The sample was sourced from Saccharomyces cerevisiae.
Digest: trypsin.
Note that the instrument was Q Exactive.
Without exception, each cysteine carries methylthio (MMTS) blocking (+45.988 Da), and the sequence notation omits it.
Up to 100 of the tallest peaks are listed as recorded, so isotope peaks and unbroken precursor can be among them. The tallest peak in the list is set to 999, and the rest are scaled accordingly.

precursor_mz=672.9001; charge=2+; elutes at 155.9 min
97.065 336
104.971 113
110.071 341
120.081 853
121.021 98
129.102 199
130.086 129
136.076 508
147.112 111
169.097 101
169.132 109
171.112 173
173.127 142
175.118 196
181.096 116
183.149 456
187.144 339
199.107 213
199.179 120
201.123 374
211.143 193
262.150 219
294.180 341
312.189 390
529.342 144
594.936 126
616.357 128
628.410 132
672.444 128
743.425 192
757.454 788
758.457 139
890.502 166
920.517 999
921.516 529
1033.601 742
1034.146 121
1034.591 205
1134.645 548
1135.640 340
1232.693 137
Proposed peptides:
  LPTLYEVLIQR | very strong, 99%
Molecular formula: C63H105N15O17
Precursor error: +3.2 ppm
Intensity explained: 60%
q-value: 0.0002
Source protein: Bud site selection protein RAX1 (RAX1, Q08760)
Protein positions: 22-32
Species: Saccharomyces cerevisiae
Order not fixed by the main ion series: L8-Q10
Matched peaks: 175.118: y1, 529.342: y4, 628.410: y5, 757.454: y6, 920.517: y7, 1033.601: y8, 1134.645: y9, 616.357: y10 2+, 211.143: b2, 312.189: b3, 294.180: b3-H2O, 183.149: a2, 171.112: int(PT-CO), 181.096: int(PT-H2O), 199.107: int(PT), 136.076: immonium Y, 758.457: y6 13C, 921.516: y7 13C, 1135.640: y9 13C